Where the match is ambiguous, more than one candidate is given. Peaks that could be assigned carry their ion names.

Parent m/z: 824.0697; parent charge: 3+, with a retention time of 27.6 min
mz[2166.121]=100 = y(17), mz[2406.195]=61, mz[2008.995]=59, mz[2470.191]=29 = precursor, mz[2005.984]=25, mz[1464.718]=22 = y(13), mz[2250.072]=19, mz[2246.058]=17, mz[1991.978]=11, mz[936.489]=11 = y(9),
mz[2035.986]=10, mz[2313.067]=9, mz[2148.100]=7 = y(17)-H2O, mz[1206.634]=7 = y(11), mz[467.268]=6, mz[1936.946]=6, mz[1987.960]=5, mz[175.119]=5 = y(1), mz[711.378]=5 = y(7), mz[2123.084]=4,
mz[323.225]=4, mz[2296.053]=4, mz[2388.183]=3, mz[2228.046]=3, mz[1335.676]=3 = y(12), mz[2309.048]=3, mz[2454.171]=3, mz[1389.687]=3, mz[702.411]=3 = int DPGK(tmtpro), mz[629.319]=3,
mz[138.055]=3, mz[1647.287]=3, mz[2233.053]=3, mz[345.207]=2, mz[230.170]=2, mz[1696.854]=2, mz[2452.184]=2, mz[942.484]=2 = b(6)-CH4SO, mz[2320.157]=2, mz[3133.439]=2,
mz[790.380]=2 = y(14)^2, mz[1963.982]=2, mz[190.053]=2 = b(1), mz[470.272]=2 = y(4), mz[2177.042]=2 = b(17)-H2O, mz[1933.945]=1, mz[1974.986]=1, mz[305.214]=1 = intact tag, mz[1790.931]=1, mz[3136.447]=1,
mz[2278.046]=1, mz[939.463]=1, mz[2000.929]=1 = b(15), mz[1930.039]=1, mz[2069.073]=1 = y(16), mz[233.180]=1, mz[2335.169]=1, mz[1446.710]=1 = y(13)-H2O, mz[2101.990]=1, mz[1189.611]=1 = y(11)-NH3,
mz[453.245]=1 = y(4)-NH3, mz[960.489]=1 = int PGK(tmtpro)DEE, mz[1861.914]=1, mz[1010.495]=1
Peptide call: (ac)-M(ox)DPGK(tmtpro)DEENRPQPSGPPTR (confidence 99%)
Modified residues: acetylation on the N-terminus, oxidation on M1 and a TMTpro tag on K5; Calculated mass: 2469.1879 Da; Intensity explained: 41%; Bond coverage: 11 of 18; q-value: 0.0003; Source protein: ERCC excision repair 1, endonuclease non-catalytic subunit (Ercc1, A0ABK0LQQ1); Protein positions: 1-19; Neutral mass: 2469.187 Da; Order not shown by the fragments: G4-K5, N9-R10, P11-Q12, P13-G15, P16-T18

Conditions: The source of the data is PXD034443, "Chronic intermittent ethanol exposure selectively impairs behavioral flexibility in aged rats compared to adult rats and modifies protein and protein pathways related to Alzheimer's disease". Taxonomy: Rattus norvegicus. Protein cleavage by trypsin. Recorded on Q Exactive HF.